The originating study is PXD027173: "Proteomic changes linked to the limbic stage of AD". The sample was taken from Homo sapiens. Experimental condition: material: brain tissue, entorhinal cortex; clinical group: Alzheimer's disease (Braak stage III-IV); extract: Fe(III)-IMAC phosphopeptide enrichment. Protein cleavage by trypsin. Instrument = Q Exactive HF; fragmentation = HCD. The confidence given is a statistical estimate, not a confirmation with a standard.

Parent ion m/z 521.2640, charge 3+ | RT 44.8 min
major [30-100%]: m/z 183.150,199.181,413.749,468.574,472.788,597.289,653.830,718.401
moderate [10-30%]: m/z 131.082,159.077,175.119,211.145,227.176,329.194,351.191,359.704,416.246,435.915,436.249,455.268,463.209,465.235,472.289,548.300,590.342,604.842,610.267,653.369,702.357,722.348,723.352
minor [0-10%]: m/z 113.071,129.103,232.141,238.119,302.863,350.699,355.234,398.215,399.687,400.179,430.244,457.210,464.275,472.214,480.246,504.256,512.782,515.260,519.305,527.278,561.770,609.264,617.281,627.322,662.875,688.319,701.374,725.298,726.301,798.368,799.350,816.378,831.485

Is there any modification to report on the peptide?
Modified: yes (phosphorylation on T7).

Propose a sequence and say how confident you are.
GTPLADT(ph)PTRPVTR
Reliability: 99%

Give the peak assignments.
ion	m/z
y12+++	468.574
y10++	597.289
y7++	413.749
y11++	653.830
y12-H3PO4++	653.369
y10-H3PO4++	548.300
y12++	702.357
a2	131.082
y11-H3PO4++	604.842
y4	472.289
b2	159.077
y1	175.119
y9-H3PO4++	512.782
y9++	561.770
b3-H2O	238.119
y8++	504.256
precursor-H2O+++	515.260